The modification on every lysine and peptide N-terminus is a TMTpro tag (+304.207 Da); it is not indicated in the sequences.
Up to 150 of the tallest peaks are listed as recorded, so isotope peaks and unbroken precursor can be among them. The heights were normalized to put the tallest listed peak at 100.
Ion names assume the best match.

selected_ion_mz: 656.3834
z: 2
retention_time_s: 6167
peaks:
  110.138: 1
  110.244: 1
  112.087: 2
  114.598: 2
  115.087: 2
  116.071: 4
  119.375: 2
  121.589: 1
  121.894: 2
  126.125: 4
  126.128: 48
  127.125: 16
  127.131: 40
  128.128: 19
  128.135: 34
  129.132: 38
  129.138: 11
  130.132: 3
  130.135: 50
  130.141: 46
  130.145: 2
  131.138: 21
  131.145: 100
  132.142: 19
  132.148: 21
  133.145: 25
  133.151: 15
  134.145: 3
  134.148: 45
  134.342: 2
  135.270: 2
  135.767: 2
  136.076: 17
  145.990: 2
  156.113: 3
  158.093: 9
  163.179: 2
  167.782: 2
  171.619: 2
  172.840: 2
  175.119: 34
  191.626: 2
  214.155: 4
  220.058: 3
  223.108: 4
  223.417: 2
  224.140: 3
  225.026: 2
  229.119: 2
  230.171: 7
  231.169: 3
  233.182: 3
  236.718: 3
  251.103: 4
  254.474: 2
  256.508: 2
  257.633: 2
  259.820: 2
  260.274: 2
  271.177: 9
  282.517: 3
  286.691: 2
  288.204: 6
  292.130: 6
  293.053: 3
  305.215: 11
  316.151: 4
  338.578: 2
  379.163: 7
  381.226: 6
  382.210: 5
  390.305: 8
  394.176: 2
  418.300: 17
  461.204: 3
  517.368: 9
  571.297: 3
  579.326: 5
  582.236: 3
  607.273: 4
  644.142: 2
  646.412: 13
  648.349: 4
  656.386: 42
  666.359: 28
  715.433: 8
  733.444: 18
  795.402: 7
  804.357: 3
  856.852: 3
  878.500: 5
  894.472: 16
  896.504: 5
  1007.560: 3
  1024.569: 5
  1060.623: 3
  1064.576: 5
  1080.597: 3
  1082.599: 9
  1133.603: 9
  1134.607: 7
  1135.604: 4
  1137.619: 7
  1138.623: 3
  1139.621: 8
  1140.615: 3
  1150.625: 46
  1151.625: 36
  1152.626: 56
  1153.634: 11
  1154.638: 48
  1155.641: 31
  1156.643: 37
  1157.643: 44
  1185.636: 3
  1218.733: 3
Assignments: 131.145 tag reporter, 130.135 tag reporter, 126.128 tag reporter, 130.141 tag reporter, 134.148 tag reporter, 656.386 precursor^2, 127.131 tag reporter, 129.132 tag reporter, 128.135 tag reporter, 175.119 y1, 666.359 y5, 133.145 tag reporter, 132.148 tag reporter, 131.138 tag reporter, 132.142 tag reporter, 128.128 tag reporter, 733.444 b4, 136.076 Y immonium, 418.300 b1, 127.125 tag reporter, 894.472 y7, 133.151 tag reporter, 646.412 b3, 305.215 cleaved tag, 129.138 tag reporter, 271.177 y2-NH3, 158.093 y1-NH3, 517.368 b2, 715.433 b4-H2O, 390.305 a1, 379.163 int. SYQ, 795.402 y6, 288.204 y2, 579.326 y4, 896.504 b5, 1024.569 b6, 878.500 b5-H2O, 316.151 int. VES, 126.125 tag reporter, 648.349 y5-H2O, 130.132 tag reporter, 134.145 tag reporter, 112.087 R-NH3 immonium, 130.145 tag reporter
Match: IVESYQIR
Chance of being right: 99%
Chemical formula: C53[13C]7H99N13[15N]2O17
Precursor mass error: +0.3 ppm
Matched intensity: 62%
Protein: Contactin-1 (Cntn1, P12960)
Organism: Mus musculus
Measured neutral mass: 1310.752 Da

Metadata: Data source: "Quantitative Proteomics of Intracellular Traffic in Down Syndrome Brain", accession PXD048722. The sample was obtained from Mus musculus. The study asks whether chronic fluoxetine treatment in young adulthood changes the synaptic proteome of the cerebral cortex in the Ts65Dn Down syndrome mouse model compared with euploid littermates. Male trisomic and euploid mice received fluoxetine or water from 28 to 88 days of age (4 per group), and synaptic fractions were compared by multiplexed quantitative proteomics. Sample details: strain: Ts65Dn x B6C3F1 offspring; material: cerebral cortex synaptic fraction; extract: Triton-insoluble synaptic fraction. Proteins were cut into peptides with trypsin. Acquired on Orbitrap Fusion.